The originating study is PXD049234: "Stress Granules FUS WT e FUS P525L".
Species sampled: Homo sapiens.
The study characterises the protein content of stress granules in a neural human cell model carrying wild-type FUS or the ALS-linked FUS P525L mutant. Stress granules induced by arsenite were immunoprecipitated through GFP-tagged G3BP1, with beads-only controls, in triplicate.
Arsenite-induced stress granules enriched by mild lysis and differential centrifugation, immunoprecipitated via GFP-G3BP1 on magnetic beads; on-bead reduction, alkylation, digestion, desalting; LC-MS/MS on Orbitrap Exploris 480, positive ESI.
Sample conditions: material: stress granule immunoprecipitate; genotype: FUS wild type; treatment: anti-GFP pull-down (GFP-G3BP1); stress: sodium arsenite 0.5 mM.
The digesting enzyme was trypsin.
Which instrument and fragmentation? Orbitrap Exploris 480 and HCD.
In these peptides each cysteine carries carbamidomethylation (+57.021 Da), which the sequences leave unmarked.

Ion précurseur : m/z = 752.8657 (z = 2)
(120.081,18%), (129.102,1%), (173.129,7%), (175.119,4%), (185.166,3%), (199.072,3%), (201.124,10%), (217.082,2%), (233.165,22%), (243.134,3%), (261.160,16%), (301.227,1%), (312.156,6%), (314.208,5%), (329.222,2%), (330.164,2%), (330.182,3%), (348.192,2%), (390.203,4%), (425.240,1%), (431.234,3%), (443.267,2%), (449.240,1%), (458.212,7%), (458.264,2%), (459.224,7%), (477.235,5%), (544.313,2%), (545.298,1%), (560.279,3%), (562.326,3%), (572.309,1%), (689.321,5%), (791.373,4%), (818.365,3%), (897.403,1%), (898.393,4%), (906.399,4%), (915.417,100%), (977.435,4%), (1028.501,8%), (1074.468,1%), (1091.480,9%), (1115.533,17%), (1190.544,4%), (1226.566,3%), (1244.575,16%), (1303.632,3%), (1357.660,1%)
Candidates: {"FLESLPEEEQQR": "99%"}
Modified residues: none
Theoretical neutral mass: 1503.7205 Da
Precursor mass error: -2.5 ppm
Matched intensity: 83%
Bond coverage: 10 of 11
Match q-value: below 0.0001
Taxon: Homo sapiens
Observed mass: 1503.717 Da
Fragment annotation: immonium F (120.08), SL-CO internal (173.13), y1 (175.12), ES-H2O internal (199.07), SL internal (201.12), ES internal (217.08), a2 (233.17), LE internal (243.13), b2 (261.16), LES-H2O internal (312.16), LES internal (330.16), b3 (390.20), y3 (431.23), a4 (449.24), y7^2 (458.21), b4-H2O (459.22), b4 (477.24), y4 (560.28), b5-H2O (572.31), y5 (689.32), y6 (818.37), y7-H2O (897.40), y7-NH3 (898.39), y7 (915.42), y8 (1028.50), y9 (1115.53), y10-H2O (1226.57), y10 (1244.58), y11 (1357.66)